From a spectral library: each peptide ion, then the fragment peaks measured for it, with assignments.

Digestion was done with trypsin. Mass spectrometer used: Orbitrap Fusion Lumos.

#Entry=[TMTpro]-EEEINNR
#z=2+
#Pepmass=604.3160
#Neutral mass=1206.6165
m/z (Th)  height    label
175.119   0.128     y1
226.822   0.598
230.171   0.084
239.559   0.057
255.109   0.070
272.136   0.078     y2-17
293.878   0.057
305.215   0.050     cleaved tag
362.238   0.048
381.014   0.056
386.180   0.086     y3-17
406.262   0.334     a1
434.259   0.099     b1
435.245   0.221
457.644   0.057
461.306   0.065
477.157   0.060
477.336   0.135
484.702   0.051
487.319   0.149
505.332   0.796
516.290   0.175     y4
548.301   0.201
563.301   0.150     b2
576.404   0.160
586.329   0.062
595.803   0.117     parent-17^2
617.323   0.160
635.335   0.454
645.332   0.110     y5
690.290   0.069
692.346   0.348     b3
706.404   0.084
716.394   0.060
734.404   0.172
745.532   0.078
774.373   0.147     y6
805.428   0.126     b4
848.448   0.089
867.540   0.056
903.420   0.065
978.464   0.068
1029.465  0.117
1033.481  0.188
1035.482  0.264
1046.488  0.379
1048.490  0.494
1050.498  0.601
1052.508  1.000
1080.509  0.107
ID confidence: 98%

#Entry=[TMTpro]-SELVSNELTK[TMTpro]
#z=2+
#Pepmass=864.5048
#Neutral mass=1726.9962
m/z (Th)  height    label
226.819   1.000
230.170   0.091
305.215   0.169     cleaved tag
348.771   0.045
388.289   0.098
392.245   0.080     b1
433.782   0.102
434.255   0.107
441.624   0.059
449.305   0.088
451.319   0.315     y1
461.581   0.051
477.068   0.068
516.101   0.051
520.339   0.097
521.289   0.123     b2
522.357   0.434
538.852   0.051
552.370   0.087     y2
634.372   0.136     b3
653.896   0.059
663.364   0.113
706.420   0.090
708.439   0.074
733.443   0.096     b4
738.907   0.094
739.920   0.119
745.448   0.084
790.454   0.064
790.945   0.069
852.482   0.070
852.806   0.116
854.961   0.230
866.560   0.054
890.479   0.089
890.985   0.135
908.540   0.068     y5
925.494   0.050
926.505   0.084
934.524   0.060     b6
995.568   0.094     y6
1155.831  0.052
1176.633  0.065     b8
1198.140  0.092
1200.155  0.057
1206.627  0.059
1318.714  0.068
1321.715  0.051
1566.885  0.061
1569.850  0.061
1572.889  0.264
ID confidence: 99%

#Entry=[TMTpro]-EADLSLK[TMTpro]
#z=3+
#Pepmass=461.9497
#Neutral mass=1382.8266
m/z (Th)  height    label
173.128   0.091     internal-LS-28
201.124   0.024     internal-LS
223.064   0.026
225.042   0.035
226.816   0.076
226.831   0.030
227.040   0.012
230.170   0.078
232.177   0.013
282.706   0.015     y2^2
299.061   0.012
305.214   0.062     cleaved tag
323.225   0.016
341.017   0.143
342.997   0.026
355.069   0.030
359.028   1.000
376.251   0.024
388.286   0.021
410.722   0.019
426.300   0.051
429.088   0.301
434.257   0.111     b1
445.118   0.021
450.316   0.026
451.320   0.729     y1
505.293   0.110     b2
548.336   0.026
564.403   0.181     y2
619.315   0.023
620.320   0.873     b3
633.425   0.015     y3-18
651.436   0.122     y3
690.460   0.012
694.413   0.026
696.475   0.014
705.409   0.020     a4
733.405   0.141     b4
762.448   0.057
764.444   0.058
766.454   0.092
768.462   0.160
802.426   0.188     b5-18
820.436   0.092     b5
ID confidence: 99%

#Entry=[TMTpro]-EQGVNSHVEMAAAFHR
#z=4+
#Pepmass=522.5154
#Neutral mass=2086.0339
m/z (Th)  height    label
110.071   0.367     H immonium
175.119   0.284     y1
223.063   0.075
225.097   0.051     internal-SH
226.119   0.154
226.811   0.161
226.826   0.975
228.235   0.063
230.126   0.079     y3^2
265.645   0.136     y4^2
295.150   0.089     y2-17
298.070   0.060
300.062   0.068
301.061   0.098
305.215   0.161     cleaved tag
312.178   0.282     y2
331.232   0.086
336.684   0.063     y6^2
339.142   0.087     internal-NSH
424.203   0.085
434.257   0.475     b1
451.283   0.140
451.320   0.428
459.246   0.636     y3
495.229   0.074
514.776   0.338
528.773   0.599     b7^2
530.283   0.690     y4
578.308   0.454     b8^2
601.320   0.487     y5
608.321   0.204
619.338   0.425     b3
642.828   1.000     b9^2
661.455   0.365
672.356   0.267     y6
679.359   0.427
705.821   0.130
708.347   0.368     b10^2
718.405   0.100     b4
735.356   0.070     b11-17^2
743.868   0.174     b11^2
745.204   0.095
771.369   0.058
781.801   0.062
803.400   0.150     y7
832.448   0.111     b5
891.457   0.098
902.469   0.067
919.483   0.225     b6
932.434   0.260     y8
1013.653  0.055
1031.509  0.172     y9
ID confidence: 99%